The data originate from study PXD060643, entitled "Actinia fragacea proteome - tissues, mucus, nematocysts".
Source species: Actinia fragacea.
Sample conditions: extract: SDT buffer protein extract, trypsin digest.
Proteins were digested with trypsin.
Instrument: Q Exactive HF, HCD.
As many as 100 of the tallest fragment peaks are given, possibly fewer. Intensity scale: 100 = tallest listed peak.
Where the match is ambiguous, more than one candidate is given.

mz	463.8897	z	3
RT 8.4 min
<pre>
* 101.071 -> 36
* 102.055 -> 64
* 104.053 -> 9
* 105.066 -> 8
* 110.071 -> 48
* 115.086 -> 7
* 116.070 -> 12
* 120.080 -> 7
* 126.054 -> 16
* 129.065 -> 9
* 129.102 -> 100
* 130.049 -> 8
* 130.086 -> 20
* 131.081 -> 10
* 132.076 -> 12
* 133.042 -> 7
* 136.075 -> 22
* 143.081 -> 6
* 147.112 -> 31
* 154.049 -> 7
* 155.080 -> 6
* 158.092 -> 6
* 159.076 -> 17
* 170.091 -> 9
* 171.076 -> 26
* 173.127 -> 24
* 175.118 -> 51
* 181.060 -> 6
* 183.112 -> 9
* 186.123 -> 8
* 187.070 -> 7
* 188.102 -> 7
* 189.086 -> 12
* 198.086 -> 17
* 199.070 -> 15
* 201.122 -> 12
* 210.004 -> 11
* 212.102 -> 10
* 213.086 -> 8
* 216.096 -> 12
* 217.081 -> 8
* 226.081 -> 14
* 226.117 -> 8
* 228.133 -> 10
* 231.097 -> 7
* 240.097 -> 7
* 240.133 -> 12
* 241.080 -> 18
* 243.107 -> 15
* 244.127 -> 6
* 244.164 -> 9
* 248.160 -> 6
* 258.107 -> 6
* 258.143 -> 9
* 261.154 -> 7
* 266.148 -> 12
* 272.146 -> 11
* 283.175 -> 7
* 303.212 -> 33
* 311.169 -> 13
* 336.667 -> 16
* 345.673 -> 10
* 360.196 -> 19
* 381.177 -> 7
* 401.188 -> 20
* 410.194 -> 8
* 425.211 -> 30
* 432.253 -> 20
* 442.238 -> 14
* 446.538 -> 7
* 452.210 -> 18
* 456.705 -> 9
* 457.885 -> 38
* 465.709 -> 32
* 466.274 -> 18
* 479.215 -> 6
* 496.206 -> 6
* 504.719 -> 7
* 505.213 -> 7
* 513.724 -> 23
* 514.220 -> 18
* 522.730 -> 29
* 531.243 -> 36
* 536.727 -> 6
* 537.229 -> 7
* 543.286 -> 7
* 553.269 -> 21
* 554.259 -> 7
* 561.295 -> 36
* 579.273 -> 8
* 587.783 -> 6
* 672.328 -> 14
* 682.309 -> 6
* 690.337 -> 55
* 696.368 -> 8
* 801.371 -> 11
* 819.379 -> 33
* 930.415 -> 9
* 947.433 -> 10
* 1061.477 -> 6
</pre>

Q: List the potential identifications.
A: QSLNQEEEEKR
Confidence: almost certain, 99%

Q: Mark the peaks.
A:
101.071 → a1
102.055 → Imm-E
158.092 → y1-17
173.127 → int SL-28
175.118 → y1
183.112 → int SL-18
188.102 → a2
198.086 → b2-18
199.070 → b2-17
201.122 → int SL
216.096 → b2
228.133 → int LN
240.097 → int QE-18
240.133 → int EK-18
243.107 → int NQ
258.107 → int QE
258.143 → int EK
272.146 → y4-18^2+
303.212 → y2
311.169 → b3-18
336.667 → y5-18^2+
345.673 → y5^2+
401.188 → y6-18^2+
410.194 → y6^2+
425.211 → b4-18
432.253 → y3
457.885 → p-18^3+
465.709 → y7-17^2+
522.730 → y8-17^2+
531.243 → y8^2+
543.286 → y4-18
553.269 → b5-18
561.295 → y4
579.273 → y9-17^2+
587.783 → y9^2+
672.328 → y5-18
682.309 → b6-18
690.337 → y5
801.371 → y6-18
819.379 → y6
930.415 → y7-17
947.433 → y7
1061.477 → y8

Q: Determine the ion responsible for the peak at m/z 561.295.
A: Identity of m/z 561.295: y4 - the last 4 residues (EEKR), charge 1+.

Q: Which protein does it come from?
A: Trichohyalin-like isoform X1 (LOC116302387, A0A6P8IMB6, Actinia tenebrosa), residues 2194 to 2204.